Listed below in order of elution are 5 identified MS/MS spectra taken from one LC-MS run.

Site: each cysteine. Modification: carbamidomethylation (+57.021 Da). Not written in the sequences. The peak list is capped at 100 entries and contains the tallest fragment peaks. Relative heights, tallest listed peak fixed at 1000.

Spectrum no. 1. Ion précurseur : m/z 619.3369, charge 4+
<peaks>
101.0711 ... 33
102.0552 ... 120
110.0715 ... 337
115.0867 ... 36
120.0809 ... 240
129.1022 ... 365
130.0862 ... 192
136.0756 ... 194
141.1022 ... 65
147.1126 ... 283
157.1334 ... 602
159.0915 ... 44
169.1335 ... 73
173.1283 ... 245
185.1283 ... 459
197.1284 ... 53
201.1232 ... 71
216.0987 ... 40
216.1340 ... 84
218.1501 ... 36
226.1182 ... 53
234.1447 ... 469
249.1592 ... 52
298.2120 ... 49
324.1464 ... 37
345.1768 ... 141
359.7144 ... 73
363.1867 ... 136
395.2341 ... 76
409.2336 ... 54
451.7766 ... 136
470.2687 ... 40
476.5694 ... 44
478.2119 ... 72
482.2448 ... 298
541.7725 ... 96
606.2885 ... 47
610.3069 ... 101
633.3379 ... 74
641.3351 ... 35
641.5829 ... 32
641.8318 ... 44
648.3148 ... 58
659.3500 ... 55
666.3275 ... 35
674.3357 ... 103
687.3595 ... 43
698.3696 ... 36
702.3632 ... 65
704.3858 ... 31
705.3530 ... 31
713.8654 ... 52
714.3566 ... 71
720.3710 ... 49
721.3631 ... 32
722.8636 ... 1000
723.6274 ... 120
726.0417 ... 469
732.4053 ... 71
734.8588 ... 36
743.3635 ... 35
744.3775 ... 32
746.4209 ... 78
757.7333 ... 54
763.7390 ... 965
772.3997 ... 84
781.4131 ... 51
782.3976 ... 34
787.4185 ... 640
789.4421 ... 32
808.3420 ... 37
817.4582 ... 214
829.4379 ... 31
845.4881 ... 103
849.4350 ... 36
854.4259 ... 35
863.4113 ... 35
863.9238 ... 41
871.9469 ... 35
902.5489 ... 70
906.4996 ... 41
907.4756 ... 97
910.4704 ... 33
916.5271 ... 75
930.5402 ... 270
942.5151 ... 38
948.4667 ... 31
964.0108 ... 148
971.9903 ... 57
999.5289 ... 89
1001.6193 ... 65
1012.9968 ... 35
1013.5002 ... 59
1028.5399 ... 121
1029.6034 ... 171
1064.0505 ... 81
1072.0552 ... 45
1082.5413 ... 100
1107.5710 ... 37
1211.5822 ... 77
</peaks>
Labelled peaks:
- 101.0711: imm Q
- 102.0552: imm E
- 129.1022: y1-H2O
- 130.0862: y1-NH3
- 136.0756: imm Y
- 147.1126: y1
- 157.1334: a2
- 169.1335: internal VP-CO
- 185.1283: b2
- 197.1284: internal VP
- 216.1340: y2-H2O
- 226.1182: internal PQ
- 234.1447: y2
- 298.2120: b3
- 345.1768: y3-H2O
- 363.1867: y3
- 409.2336: b7++
- 470.2687: internal IAER
- 478.2119: y4
- 482.2448: y13+++
- 610.3069: y11++
- 648.3148: y6
- 659.3500: y17+++
- 674.3357: y12++
- 702.3632: y18+++
- 704.3858: b19+++
- 713.8654: y13-H2O++
- 714.3566: y13-NH3++
- 722.8636: y13++
- 726.0417: y19+++
- 763.7390: y20+++
- 772.3997: y14++
- 787.4185: y21+++
- 808.3420: y7
- 817.4582: b7
- 902.5489: a8
- 910.4704: y16++
- 930.5402: b8
- 1001.6193: a9
- 1029.6034: b9
Peptide: LAIAERYLVPQARALCGLDESK with an M+1 precursor
Reliability: 0.99
Explained intensity: 67%
Bonds covered: 17 of 21
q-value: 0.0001

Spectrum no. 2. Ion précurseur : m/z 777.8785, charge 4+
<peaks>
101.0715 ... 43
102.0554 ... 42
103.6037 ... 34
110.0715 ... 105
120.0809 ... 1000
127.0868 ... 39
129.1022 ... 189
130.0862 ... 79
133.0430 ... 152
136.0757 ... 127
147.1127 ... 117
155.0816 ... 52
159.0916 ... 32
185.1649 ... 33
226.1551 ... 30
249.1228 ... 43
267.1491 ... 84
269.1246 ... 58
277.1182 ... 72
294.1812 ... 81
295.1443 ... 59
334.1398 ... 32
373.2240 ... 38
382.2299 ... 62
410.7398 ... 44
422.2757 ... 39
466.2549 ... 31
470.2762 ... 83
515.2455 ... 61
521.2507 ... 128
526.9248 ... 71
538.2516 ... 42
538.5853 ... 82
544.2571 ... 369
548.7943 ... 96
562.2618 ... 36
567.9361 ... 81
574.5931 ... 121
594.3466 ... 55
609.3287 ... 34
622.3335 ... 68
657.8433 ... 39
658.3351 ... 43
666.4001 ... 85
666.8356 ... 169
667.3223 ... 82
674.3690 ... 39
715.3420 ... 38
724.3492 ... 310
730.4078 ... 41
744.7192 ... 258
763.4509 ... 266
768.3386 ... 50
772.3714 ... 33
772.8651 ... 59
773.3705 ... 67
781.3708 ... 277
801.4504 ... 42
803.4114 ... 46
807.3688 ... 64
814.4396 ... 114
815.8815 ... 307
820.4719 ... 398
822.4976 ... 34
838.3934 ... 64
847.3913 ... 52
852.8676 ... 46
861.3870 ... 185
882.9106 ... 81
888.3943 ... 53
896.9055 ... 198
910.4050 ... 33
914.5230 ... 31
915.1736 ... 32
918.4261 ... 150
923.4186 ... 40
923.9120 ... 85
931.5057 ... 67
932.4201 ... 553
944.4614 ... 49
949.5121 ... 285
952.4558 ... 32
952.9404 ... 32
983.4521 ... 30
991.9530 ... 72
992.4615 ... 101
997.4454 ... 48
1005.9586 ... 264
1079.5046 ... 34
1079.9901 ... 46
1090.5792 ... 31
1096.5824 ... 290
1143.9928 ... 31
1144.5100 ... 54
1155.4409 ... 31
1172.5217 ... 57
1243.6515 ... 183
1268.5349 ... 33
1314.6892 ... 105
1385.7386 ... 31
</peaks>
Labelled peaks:
- 101.0715: a1
- 102.0554: imm E
- 120.0809: imm F
- 127.0868: internal GP-CO
- 129.1022: y1-H2O
- 130.0862: y1-NH3
- 133.0430: imm C(cam)
- 136.0757: imm Y
- 147.1127: y1
- 155.0816: internal GP
- 249.1228: internal FE-CO
- 267.1491: internal FF-CO
- 277.1182: internal FE
- 294.1812: y2
- 295.1443: internal FF
- 334.1398: internal FEG
- 373.2240: internal PFK
- 382.2299: y6++
- 410.7398: y7++
- 422.2757: y3
- 466.2549: y8-H2O++
- 470.2762: internal PPFK
- 521.2507: b14+++
- 548.7943: y9++
- 574.5931: b15+++
- 609.3287: b11++
- 622.3335: y10++
- 657.8433: y11++
- 666.4001: y5
- 666.8356: b12++
- 715.3420: b13-H2O++
- 724.3492: b13++
- 763.4509: y6
- 772.3714: b14-H2O++
- 781.3708: b14++
- 820.4719: y7
- 852.8676: b15-NH3++
- 861.3870: b15++
- 888.3943: b16-NH3++
- 896.9055: b16++
- 923.4186: b17-H2O++
- 923.9120: b17-NH3++
- 931.5057: y8-H2O
- 932.4201: b17++
- 949.5121: y8
- 997.4454: b18-NH3++
- 1005.9586: b18++
- 1096.5824: y9
- 1172.5217: b21++
- 1243.6515: y10
- 1314.6892: y11
Peptide: QSRPYRLATGSDDNCAAFFEGPPFKFK with an M+2 precursor
Reliability: 0.99
Explained intensity: 67%
Bonds covered: 15 of 26
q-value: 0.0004

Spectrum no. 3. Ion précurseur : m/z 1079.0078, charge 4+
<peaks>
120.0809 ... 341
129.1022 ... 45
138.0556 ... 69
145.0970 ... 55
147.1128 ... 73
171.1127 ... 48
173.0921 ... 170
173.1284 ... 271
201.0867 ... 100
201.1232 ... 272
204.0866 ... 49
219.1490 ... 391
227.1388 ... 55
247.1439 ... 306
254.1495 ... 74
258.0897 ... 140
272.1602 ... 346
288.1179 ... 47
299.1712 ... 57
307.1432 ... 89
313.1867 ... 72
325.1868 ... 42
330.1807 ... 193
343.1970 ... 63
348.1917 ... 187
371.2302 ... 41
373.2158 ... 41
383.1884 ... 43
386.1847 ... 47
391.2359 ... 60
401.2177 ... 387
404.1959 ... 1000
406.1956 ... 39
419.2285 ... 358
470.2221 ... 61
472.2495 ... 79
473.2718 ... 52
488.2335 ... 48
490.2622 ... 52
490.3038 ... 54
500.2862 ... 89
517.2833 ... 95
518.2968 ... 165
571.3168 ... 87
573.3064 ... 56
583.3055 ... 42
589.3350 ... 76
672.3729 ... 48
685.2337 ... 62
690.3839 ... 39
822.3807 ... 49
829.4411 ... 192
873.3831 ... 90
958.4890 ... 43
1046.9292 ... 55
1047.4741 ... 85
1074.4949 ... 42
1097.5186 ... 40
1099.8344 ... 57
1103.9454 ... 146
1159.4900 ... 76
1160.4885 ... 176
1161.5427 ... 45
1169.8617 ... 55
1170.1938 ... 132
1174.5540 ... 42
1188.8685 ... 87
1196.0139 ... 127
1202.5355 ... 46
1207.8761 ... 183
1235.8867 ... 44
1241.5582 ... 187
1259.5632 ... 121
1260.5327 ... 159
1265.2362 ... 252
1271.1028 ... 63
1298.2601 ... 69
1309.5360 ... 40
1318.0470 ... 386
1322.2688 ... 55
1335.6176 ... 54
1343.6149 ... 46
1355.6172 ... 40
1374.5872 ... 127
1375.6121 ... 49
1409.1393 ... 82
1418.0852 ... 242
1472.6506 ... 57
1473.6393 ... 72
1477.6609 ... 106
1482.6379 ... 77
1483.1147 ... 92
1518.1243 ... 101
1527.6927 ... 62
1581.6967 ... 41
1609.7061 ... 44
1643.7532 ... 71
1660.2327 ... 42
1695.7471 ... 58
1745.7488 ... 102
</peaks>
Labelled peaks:
- 120.0809: imm F
- 129.1022: y1-H2O
- 145.0970: internal TA-CO
- 147.1128: y1
- 171.1127: internal AV
- 173.0921: internal TA
- 173.1284: internal VT-CO
- 201.1232: internal VT
- 219.1490: a2
- 247.1439: b2
- 254.1495: internal VTA-H2O
- 258.0897: internal PC
- 272.1602: internal VTA
- 307.1432: y2
- 330.1807: b3-H2O
- 343.1970: internal TAVA
- 348.1917: b3
- 371.2302: internal VTAV
- 386.1847: y3-H2O
- 391.2359: a4
- 401.2177: b4-H2O
- 404.1959: y3
- 419.2285: b4
- 490.3038: a5
- 500.2862: b5-H2O
- 517.2833: y4
- 518.2968: b5
- 571.3168: b6-H2O
- 589.3350: b6
- 672.3729: b7-H2O
- 690.3839: b7
- 1047.4741: y17++
- 1169.8617: y29+++
- 1170.1938: y29+++ M+1
- 1174.5540: b32+++
- 1188.8685: y30+++
- 1207.8761: y31+++
- 1241.5582: y32+++
- 1265.2362: y33+++
- 1271.1028: y21++
- 1298.2601: y34+++
- 1335.6176: y22++
- 1355.6172: y36+++
- 1409.1393: y23++
- 1477.6609: y24++
Peptide: FVTAVATGGPDNQVHFEGYQVSNQCMALVRDECLLPCK with an M+2 precursor
Reliability: 0.85
Close rivals: FVTAVATGGPDN(+0.98)QVHFEGYQVSNQCMALVRDECLLPCK with an M+1 precursor (prob. 0.05)
A deamidated peptide is hard to tell from a heavier isotope of the unmodified one.
Explained intensity: 62%
Bonds covered: 18 of 37
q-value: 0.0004

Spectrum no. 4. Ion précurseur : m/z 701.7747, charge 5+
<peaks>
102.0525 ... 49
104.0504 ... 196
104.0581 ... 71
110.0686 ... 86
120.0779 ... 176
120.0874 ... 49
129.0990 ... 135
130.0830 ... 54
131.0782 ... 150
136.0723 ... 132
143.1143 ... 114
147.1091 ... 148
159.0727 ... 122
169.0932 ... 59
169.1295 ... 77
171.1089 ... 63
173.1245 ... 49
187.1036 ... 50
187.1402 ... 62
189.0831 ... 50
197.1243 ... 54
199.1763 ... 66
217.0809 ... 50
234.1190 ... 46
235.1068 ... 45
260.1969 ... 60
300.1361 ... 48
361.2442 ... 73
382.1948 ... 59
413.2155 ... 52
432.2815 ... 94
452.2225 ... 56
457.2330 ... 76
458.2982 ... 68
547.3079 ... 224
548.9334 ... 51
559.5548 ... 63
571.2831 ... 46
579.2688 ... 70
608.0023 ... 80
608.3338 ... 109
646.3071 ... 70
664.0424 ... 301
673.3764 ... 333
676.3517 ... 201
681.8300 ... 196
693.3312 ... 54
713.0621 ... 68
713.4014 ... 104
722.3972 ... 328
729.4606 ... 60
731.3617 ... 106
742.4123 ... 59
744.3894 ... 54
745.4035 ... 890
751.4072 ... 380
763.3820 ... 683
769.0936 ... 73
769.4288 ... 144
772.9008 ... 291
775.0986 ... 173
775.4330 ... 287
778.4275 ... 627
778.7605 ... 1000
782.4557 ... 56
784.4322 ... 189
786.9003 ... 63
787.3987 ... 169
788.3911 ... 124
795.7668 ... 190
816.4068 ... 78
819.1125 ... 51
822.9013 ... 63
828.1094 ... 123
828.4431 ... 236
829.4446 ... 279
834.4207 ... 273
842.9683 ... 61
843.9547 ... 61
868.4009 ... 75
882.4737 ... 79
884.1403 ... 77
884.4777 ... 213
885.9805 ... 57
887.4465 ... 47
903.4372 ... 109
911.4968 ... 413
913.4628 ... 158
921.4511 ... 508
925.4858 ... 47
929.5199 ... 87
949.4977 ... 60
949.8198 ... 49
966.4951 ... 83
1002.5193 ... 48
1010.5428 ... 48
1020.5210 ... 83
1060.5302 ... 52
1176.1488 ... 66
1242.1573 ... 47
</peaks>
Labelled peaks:
- 217.0809: internal SE
- 235.1068: b2
- 260.1969: y2
- 361.2442: y3
- 382.1948: y7++
- 432.2815: y4
- 452.2225: y9-H2O++
- 547.3079: y5
- 608.0023: b16+++
- 608.3338: b16+++ M+1
- 673.3764: b18+++
- 676.3517: y6
- 722.3972: b19+++
- 751.4072: b20+++
- 763.3820: y7
- 769.4288: b14++
- 784.4322: b21+++
- 816.4068: y8-H2O
- 828.1094: b22+++
- 828.4431: b22+++ M+1
- 834.4207: y8
- 842.9683: b15++
- 903.4372: y9-H2O
- 911.4968: b16++
- 921.4511: y9
- 1002.5193: y10-H2O
- 1020.5210: y10
- 1176.1488: b21++
Peptide: YALSGHRSPVTRVIFHPVFSVMVSASEDATIK with an M+3 precursor
Reliability: 0.99
Explained intensity: 36%
Bonds covered: 17 of 31
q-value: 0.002

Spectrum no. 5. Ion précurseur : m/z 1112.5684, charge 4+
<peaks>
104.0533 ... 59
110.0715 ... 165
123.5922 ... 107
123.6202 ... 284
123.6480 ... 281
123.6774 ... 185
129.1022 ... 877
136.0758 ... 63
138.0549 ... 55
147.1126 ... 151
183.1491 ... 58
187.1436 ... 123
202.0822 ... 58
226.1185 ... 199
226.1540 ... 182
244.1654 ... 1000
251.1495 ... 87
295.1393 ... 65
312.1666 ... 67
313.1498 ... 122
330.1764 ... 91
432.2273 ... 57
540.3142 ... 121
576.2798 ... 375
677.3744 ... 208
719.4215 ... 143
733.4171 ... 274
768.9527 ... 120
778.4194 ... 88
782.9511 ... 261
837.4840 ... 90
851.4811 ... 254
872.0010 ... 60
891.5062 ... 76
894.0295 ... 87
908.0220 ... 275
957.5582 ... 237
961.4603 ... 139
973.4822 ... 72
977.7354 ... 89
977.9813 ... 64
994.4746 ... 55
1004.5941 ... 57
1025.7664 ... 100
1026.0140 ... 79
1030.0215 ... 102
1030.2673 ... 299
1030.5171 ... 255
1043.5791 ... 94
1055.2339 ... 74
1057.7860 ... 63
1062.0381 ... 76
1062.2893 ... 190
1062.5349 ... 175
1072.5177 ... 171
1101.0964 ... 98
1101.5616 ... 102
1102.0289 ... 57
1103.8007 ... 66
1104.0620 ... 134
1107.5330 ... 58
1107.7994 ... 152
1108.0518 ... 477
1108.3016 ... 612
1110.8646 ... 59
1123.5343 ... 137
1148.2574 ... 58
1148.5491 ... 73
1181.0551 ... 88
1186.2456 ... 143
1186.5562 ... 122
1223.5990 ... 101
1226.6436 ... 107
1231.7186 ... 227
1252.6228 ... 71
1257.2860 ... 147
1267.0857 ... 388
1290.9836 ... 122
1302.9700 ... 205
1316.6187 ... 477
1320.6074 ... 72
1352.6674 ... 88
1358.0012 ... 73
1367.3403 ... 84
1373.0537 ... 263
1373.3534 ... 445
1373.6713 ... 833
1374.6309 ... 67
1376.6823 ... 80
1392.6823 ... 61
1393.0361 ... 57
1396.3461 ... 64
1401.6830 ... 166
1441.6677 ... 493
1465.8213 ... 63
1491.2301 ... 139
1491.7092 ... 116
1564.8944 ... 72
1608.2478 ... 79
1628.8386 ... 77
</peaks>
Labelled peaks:
- 104.0533: imm M
- 110.0715: imm H
- 129.1022: y1-H2O
- 136.0758: imm Y
- 147.1126: y1
- 202.0822: b2
- 226.1540: y2-H2O
- 244.1654: y2
- 251.1495: internal IH
- 312.1666: b3-H2O
- 313.1498: b3-NH3
- 330.1764: b3
- 432.2273: y4
- 540.3142: b5
- 576.2798: y6
- 677.3744: b6
- 733.4171: b13++
- 778.4194: b7
- 782.9511: b14++
- 851.4811: b15++
- 891.5062: b8
- 908.0220: b16++
- 957.5582: b17++
- 961.4603: y26+++
- 994.4746: y27+++
- 1004.5941: b9
- 1030.0215: y37++++
- 1030.2673: y37++++ M+1
- 1030.5171: y37++++ M+2
- 1043.5791: b19++
- 1072.5177: y29+++
- 1101.0964: b20++
- 1107.7994: parent-H2O++++
- 1108.0518: parent-NH3++++
- 1108.3016: parent-NH3++++ M+1
- 1123.5343: y20++
- 1181.0551: y21++
- 1223.5990: y33+++
- 1231.7186: b11
- 1257.2860: y34+++
- 1267.0857: y23++
- 1290.9836: b34+++
- 1302.9700: y35+++
- 1316.6187: y24++
- 1358.0012: b37+++
- 1401.6830: b38+++
- 1441.6677: y26++
- 1465.8213: b13
- 1491.2301: y27++
- 1564.8944: b14
Peptide: SNKPIHTIILNPHVHLVGDDAACIAYIRLTQYMDGSGMPK with an M+1 precursor
Reliability: 0.99
Explained intensity: 63%
Bonds covered: 20 of 39
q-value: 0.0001

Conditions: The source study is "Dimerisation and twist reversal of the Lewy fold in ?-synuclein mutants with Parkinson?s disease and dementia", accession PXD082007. This sample is of Homo sapiens origin. Sample details: material: brain; extract: sarkosyl-insoluble fraction; clinical group: Parkinson's disease; method: label-free LC-MS/MS, Q Exactive Plus. Proteins were cut into peptides with trypsin. MS2 fragmentation method: HCD.